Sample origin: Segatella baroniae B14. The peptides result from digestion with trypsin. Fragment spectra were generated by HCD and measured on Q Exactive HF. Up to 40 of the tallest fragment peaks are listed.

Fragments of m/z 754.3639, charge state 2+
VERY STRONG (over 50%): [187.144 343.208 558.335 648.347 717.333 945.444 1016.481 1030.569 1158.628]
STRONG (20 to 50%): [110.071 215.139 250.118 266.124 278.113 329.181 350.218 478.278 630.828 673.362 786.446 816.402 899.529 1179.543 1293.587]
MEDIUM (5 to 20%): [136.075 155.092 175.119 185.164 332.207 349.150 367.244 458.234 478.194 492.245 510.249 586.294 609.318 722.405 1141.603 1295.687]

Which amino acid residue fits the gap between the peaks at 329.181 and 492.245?
The peaks are 163.064 apart, matching tyrosine (Y) with residue mass 163.063.

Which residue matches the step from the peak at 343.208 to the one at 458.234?
A residue mass of 115.027, that of aspartate (D), matches the observed gap of 115.026.

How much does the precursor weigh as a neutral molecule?
1506.713 Da; that is (m/z − 1.00728) times 2.

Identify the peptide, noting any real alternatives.
- TINYAEVMQDPAR (confidence 99%)

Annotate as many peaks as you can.
- y1, 175.119
- y3, 343.208
- y4, 458.234
- y5, 586.294
- y6, 717.333
- y7, 816.402
- y8, 945.444
- y9, 1016.481
- y10, 1179.543
- y11, 1293.587
- b2, 215.139
- b3, 329.181
- b4, 492.245
- a2, 187.144
- int NY-CO, 250.118
- int NY, 278.113
- int NYA, 349.150
- int NYAE, 478.194
- imm Y, 136.075
Probable co-eluting peptide: VIHQMIIDGVAGVR/2 at m/z 754.42, with b3 350.218, b4 478.278, y6 558.335, b5 609.318, y7 673.362, b6 722.405, y8 786.446, y9 899.529, y10 1030.569, y11 1158.628, y12 1295.687